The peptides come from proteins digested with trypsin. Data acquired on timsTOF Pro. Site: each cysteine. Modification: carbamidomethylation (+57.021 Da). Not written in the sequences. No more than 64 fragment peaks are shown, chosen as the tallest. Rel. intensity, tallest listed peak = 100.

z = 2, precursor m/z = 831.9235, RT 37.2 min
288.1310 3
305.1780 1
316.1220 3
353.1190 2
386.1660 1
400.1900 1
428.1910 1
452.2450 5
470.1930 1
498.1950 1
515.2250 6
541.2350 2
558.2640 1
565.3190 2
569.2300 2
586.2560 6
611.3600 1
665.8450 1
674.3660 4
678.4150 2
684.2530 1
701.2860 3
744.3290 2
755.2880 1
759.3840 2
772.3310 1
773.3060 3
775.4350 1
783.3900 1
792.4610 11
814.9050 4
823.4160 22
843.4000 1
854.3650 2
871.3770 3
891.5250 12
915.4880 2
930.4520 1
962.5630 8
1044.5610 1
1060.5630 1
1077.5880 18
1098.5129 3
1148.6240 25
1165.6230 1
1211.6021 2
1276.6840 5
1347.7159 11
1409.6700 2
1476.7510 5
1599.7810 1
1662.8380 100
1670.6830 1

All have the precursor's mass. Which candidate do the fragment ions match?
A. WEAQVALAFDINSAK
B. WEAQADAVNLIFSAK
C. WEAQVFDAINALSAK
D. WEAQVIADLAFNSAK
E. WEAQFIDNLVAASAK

(B)
Ion matches (b and y): 7 for A, 18 for B, 7 for C, 7 for D and 7 for E.

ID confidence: 0.99
Identified fragments:
* 1662.84 = p
* 1148.62 = y11
* 823.42 = p-NH3^2
* 1077.59 = y10
* 891.53 = y8
* 1347.72 = y13
* 792.46 = y7
* 962.56 = y9
* 586.26 = b5
* 515.23 = b4
* 452.25 = y4
* 1276.68 = y12
* 1476.75 = y14
* 674.37 = y13^2
* 701.29 = b6
* 1098.51 = b10
* 316.12 = b2
* 288.13 = a2
* 871.38 = b8
* 569.23 = b5-NH3
* 1211.60 = b11
* 744.33 = a7
* 854.37 = b8-NH3
* 678.42 = y6
* 684.25 = b6-NH3
* 1060.56 = y10-NH3
* 665.85 = y13-NH3^2
* 498.20 = b4-NH3
* 772.33 = b7
* 775.44 = y7-NH3
* 305.18 = y3
* 843.40 = a8
* 386.17 = AQAD internal
* 755.29 = b7-NH3
* 558.26 = a5